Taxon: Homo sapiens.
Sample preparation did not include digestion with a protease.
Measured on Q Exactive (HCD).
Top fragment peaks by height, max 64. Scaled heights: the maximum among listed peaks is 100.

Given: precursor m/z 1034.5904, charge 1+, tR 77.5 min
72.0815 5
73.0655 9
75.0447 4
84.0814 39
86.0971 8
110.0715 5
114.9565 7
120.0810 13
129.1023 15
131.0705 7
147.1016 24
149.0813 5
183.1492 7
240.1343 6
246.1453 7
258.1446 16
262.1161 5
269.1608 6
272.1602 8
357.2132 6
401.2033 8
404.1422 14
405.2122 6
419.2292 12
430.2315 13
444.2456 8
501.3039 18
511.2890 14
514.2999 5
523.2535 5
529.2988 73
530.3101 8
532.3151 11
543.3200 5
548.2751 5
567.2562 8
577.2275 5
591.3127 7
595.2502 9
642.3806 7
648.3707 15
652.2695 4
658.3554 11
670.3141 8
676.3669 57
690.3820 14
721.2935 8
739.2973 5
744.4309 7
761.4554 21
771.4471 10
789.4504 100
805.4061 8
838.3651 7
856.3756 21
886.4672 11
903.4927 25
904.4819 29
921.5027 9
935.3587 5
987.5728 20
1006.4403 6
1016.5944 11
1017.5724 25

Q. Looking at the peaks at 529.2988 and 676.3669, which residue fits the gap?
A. The two peaks differ by 147.0681; this matches phenylalanine (F), residue mass 147.0684.

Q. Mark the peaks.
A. 246.1453 y(2) +NI, 258.1446 b(2) +KE, 430.2315 b(4) +TA, 529.2988 b(5) +V, 676.3669 b(6) +F, 789.4504 b(7) +I, 903.4927 b(8) +N, 511.2890 b(5)-H2O, 658.3554 b(6)-H2O, 771.4471 b(7)-H2O, 886.4672 b(8)-NH3, 501.3039 a(5), 648.3707 a(6), 761.4554 a(7), 272.1602 internal-TAV, 401.2033 internal-ETAV, 419.2292 internal-TAVF, 72.0815 V immonium, 84.0814 K-NH3 immonium, 86.0971 L/I immonium, 120.0810 F immonium

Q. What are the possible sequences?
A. KETAVFINI (0.99)

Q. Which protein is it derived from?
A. Glyoxylate reductase/hydroxypyruvate reductase (GRHPR, Q9UBQ7), residues 235 to 243.